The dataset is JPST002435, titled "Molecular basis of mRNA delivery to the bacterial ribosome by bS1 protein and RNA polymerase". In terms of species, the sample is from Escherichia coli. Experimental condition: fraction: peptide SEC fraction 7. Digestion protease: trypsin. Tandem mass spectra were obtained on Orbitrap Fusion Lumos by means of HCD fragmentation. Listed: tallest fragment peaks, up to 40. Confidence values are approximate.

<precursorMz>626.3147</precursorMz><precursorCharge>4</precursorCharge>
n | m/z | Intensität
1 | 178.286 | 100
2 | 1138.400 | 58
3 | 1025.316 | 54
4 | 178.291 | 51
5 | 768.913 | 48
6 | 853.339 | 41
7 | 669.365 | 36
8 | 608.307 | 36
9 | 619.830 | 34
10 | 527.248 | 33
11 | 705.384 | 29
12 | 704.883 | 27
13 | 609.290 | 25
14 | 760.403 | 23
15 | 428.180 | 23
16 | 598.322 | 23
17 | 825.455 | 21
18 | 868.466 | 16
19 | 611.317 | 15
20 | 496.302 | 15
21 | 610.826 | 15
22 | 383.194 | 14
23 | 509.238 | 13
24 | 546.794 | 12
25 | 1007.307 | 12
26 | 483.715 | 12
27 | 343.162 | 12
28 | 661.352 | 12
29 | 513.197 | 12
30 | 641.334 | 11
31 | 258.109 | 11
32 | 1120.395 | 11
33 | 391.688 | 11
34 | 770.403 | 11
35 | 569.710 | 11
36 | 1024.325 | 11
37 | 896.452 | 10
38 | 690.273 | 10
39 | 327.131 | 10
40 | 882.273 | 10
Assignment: SGPGDEFYLQAVQELVDSALAHR [90%]
Formula: C110H168N30O37 | Calculated mass: 2501.2187 Da | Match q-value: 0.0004 | Source protein: Protein YeeZ (yeeZ, P0AD13) | Organism: Escherichia coli | Precursor neutral mass: 2501.230 Da | Order not fixed by the main ion series: S1-F7, Q13-L15, V16-A19, L20-R23
Ion assignments:
- y14(2+), 768.913
- b8, 853.339
- y12(2+), 669.365
- y11(2+), 619.830
- y13(2+) M+1, 705.384
- y13(2+), 704.883
- y14-17(2+), 760.403
- y15(2+), 825.455
- y8, 868.466
- y11-17(2+), 611.317
- y4, 496.302
- y11-18(2+), 610.826
- y10-18(2+), 546.794
- b7, 690.273
- internal GPGD, 327.131